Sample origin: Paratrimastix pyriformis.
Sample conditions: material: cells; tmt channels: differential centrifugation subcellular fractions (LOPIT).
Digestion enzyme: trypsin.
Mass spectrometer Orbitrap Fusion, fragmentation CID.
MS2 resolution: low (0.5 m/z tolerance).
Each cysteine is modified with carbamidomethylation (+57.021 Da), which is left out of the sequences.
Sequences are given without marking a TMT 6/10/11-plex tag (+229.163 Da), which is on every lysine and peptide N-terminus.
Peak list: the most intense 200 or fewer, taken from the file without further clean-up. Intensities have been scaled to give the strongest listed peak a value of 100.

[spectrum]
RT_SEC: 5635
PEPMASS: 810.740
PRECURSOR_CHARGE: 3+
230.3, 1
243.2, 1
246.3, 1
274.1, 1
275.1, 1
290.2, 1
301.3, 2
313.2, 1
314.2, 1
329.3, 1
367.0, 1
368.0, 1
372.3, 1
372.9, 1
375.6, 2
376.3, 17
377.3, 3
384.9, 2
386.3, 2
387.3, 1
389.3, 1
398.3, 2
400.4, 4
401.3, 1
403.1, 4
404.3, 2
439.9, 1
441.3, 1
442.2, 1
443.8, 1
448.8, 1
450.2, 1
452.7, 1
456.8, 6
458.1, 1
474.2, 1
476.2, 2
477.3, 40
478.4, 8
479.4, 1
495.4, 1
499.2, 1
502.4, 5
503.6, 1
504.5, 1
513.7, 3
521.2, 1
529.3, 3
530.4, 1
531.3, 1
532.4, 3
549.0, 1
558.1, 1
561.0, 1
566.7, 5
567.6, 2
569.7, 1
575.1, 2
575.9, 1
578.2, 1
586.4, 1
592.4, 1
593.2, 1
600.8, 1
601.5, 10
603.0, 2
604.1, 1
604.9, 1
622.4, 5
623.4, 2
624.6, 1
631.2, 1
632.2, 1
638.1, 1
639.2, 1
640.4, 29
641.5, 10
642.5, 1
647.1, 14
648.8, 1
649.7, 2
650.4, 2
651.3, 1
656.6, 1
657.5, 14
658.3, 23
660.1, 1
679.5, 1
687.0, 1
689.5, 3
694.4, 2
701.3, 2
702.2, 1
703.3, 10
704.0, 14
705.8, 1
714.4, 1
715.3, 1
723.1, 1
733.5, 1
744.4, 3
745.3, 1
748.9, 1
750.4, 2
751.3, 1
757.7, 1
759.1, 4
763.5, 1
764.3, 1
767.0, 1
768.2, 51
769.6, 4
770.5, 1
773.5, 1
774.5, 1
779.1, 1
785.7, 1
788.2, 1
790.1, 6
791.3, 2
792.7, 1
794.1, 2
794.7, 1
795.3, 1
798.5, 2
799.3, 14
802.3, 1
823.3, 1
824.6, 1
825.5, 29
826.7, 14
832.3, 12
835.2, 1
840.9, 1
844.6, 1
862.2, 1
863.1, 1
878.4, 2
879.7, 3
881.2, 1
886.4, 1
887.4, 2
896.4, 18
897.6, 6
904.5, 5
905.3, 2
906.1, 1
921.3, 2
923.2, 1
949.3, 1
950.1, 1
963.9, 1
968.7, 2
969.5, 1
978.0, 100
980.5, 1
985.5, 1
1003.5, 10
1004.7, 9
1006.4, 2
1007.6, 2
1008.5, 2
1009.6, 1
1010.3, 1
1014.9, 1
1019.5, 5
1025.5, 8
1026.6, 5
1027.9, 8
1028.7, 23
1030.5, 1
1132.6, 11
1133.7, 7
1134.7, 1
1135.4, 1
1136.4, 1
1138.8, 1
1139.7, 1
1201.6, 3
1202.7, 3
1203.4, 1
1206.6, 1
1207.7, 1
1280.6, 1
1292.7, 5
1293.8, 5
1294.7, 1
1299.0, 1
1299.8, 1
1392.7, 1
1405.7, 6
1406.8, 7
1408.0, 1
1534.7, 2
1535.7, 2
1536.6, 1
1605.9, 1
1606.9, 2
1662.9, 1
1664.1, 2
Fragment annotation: y1 at 376.3, y1 M+1 at 377.3, y4²⁺ at 384.9, b2 at 400.4, b2 M+1 at 401.3, y2 at 477.3, y2 M+1 at 478.4, b3 at 529.3, b3 M+1 at 530.4, b8²⁺ at 566.7, y3-H2O at 622.4, y3-H2O M+1 at 623.4, y3 at 640.4, y3 M+1 at 641.5, b9²⁺ at 647.1, b4 at 657.5, b10²⁺ at 703.3, b5 at 744.4, b5 M+1 at 745.3, y4-H2O at 750.4, y4-H2O M+1 at 751.3, b11-H2O²⁺ at 759.1, b11²⁺ at 768.2, y5 at 825.5, b13²⁺ at 832.3, b6 at 904.5, b6 M+1 at 905.3, b7 at 1003.5, y7 at 1025.5, y7 M+1 at 1026.6, b16²⁺ at 1027.9, b8 at 1132.6, b8 M+1 at 1133.7, b9 at 1292.7, b9 M+1 at 1293.8, b10 at 1405.7, b11 at 1534.7, b11 M+1 at 1535.7
Match: AVEQSCVECIEAGQYTK 99%
Cleavages seen: 15 of 16
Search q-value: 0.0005
Protein match: Isocitrate dehydrogenase [NADP] (PAPYR_1538, A0ABQ8USP9)
Organism: Paratrimastix pyriformis
Precursor neutral mass: 2429.198 Da
Residues whose order the peaks leave open: A1-V2